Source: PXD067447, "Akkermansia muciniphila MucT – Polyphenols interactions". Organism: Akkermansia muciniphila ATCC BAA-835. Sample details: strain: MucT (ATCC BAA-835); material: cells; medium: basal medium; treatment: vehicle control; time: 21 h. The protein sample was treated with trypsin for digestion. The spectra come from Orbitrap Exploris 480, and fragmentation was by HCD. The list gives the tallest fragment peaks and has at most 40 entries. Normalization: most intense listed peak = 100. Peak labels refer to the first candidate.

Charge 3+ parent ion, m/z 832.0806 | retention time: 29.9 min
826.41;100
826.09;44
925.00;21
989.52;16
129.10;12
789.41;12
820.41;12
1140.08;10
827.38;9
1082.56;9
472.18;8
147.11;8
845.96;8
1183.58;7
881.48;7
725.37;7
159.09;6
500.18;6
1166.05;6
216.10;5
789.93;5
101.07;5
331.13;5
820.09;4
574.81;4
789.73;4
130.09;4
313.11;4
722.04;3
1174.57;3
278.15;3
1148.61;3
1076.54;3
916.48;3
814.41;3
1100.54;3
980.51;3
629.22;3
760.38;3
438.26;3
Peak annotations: a1 101.07 | y1-H2O 129.10 | y1-NH3 130.09 | y1 147.11 | imm(W) 159.09 | b2 216.10 | y2 278.15 | b3-H2O 313.11 | b3 331.13 | y7++ 438.26 | b4-NH3 500.18 | y10++ 574.81 | b5-NH3 629.22 | y19+++ 722.04 | y13++ 725.37 | y20+++ 760.38 | y14++ 789.41 | precursor-NH3+++ 826.41 | y15++ 845.96 | y16++ 881.48 | y17-NH3++ 916.48 | y17++ 925.00 | y18-H2O++ 980.51 | y18++ 989.52 | y19++ 1082.56 | b20-NH3++ 1100.54 | y20++ 1140.08 | y10 1148.61 | b21-NH3++ 1166.05 | b21++ 1174.57 | y21++ 1183.58
Proposed sequence: QSDWESALKTAESGEKRAELMK
Chance of being right: 99%
Mods: none; Molecular formula: C105H172N30O38S; Theoretical neutral mass: 2493.2170 Da; Error: +1.2 ppm; Share of listed intensity explained: 76%; Bond coverage: 13 of 21; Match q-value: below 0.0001; Taxon: Akkermansia muciniphila; Precursor neutral mass: 2493.220 Da; Residues the ladder does not order: T10-E12, S13-E15, K16-L20